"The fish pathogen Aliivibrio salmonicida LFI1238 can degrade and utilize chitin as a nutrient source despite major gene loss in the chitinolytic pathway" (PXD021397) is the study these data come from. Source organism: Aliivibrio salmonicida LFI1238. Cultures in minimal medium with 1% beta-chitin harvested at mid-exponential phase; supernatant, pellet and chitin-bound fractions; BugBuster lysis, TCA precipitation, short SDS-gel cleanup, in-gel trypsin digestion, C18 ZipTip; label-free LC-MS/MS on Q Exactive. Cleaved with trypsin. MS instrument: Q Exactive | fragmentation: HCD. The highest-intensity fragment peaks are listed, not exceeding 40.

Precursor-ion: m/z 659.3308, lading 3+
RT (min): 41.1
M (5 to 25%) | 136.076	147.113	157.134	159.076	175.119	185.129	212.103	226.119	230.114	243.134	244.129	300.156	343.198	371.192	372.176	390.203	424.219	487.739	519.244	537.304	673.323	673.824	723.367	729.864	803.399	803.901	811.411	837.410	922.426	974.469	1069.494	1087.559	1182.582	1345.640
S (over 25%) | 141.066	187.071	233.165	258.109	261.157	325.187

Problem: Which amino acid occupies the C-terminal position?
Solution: Lysine, symbol K.

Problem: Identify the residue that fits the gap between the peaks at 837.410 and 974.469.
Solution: The observed gap, 137.059, agrees with the residue mass of histidine (H), 137.059.

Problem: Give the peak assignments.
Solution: y1 +K 147.113 | y2 +N 261.157 | y3 +Y 424.219 | y4 +L 537.304 | y6 +AD 723.367 | y7 +N 837.410 | y8 +H 974.469 | y8 2+ 487.739 | y9 +L 1087.559 | y11 +EE 1345.640 | y11 2+ 673.323 | y12 2+ +I 729.864 | y13 2+ +F 803.399 | b2 +AD 187.071 | b3 +A 258.109 | b4 +I 371.192 | y2-NH3 244.129 | a2 159.076 | a3 230.114 | a4 343.198 | internal AI-CO 157.134 | internal AI 185.129 | internal IE 243.134 | internal DAI 300.156 | internal IEE 372.176 | internal FIE 390.203 | internal FIEE 519.244 | immonium Y 136.076 | y11 2+ 13C 673.824 | y13 2+ 13C 803.901

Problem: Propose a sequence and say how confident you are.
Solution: {"ADAIFIEELHNADLYNK": "99%"}

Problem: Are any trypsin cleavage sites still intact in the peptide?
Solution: None.